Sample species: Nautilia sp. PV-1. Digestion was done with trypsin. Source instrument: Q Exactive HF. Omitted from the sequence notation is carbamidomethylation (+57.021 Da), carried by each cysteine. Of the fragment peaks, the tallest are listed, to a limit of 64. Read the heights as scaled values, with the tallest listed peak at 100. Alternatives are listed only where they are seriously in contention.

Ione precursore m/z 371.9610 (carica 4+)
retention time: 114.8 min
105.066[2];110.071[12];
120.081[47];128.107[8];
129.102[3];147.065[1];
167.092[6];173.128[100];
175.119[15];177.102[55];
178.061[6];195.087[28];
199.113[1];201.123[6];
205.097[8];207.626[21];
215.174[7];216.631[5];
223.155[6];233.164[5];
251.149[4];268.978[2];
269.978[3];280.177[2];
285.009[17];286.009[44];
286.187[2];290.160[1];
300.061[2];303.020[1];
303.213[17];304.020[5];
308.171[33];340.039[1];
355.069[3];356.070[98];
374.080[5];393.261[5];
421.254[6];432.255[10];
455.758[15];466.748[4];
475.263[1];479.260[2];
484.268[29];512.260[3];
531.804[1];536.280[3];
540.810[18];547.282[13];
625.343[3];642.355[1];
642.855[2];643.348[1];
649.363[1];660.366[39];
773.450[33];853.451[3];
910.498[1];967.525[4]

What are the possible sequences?
1) SIGFIGHILDEKR	0.99

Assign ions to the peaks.
110.07 = immonium H, 120.08 = immonium F, 167.09 = GH-CO internal, 173.13 = a2, 175.12 = y1, 177.10 = GF-CO internal, 195.09 = GH internal, 201.12 = b2, 205.10 = GF internal, 207.63 = y3-H2O^2, 216.63 = y3^2, 223.16 = HI-CO internal, 251.15 = HI internal, 286.19 = y2-NH3, 303.21 = y2, 308.17 = IGH internal, 421.25 = IGHI internal, 432.26 = y3, 455.76 = y7^2, 475.26 = y8-H2O^2, 479.26 = HILD internal, 484.27 = y8^2, 531.80 = y9-H2O^2, 540.81 = y9^2, 547.28 = y4, 642.36 = y5-H2O, 642.86 = y11^2, 660.37 = y5, 773.45 = y6, 967.53 = y8